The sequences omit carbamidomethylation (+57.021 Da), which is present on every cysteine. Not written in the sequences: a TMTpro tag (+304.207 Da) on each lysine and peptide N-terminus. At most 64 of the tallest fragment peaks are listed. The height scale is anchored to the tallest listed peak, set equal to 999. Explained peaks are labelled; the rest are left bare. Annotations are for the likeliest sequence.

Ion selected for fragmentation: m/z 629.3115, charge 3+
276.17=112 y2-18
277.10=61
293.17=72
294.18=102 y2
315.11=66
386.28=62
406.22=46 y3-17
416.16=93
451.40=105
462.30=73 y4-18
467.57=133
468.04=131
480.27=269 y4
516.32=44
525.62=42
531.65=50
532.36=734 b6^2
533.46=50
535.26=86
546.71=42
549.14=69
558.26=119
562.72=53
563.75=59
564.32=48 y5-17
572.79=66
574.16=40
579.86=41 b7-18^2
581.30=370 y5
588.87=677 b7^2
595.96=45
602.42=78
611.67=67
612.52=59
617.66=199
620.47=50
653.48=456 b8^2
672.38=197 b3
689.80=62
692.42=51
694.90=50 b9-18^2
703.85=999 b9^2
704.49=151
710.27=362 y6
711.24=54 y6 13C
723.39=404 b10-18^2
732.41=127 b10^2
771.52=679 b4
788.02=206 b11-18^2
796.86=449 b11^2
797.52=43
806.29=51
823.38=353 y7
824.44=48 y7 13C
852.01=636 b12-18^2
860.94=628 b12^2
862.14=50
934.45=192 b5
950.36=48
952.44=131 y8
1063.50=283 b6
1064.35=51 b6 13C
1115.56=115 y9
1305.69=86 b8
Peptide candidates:
1. YGFVYELETGEQF: secure
Error: +1.1 ppm
Explained intensity: 79%
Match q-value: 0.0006
From protein: Phosducin (Pdc, Q9QW08)
Protein's organism: Mus musculus
Neutral mass: 1884.913 Da
Termini: one end was not made by the enzyme

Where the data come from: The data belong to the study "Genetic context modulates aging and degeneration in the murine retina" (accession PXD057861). The sample was prepared from Mus musculus. Recorded for this sample: material: retina; mixed conditions: nine mouse strains at 4, 12 and 18 months, both sexes, plus pooled carrier channel. Proteolysis: trypsin. Instrument and fragmentation method: Orbitrap Eclipse, CID. MS2 resolution: low (0.5 m/z tolerance).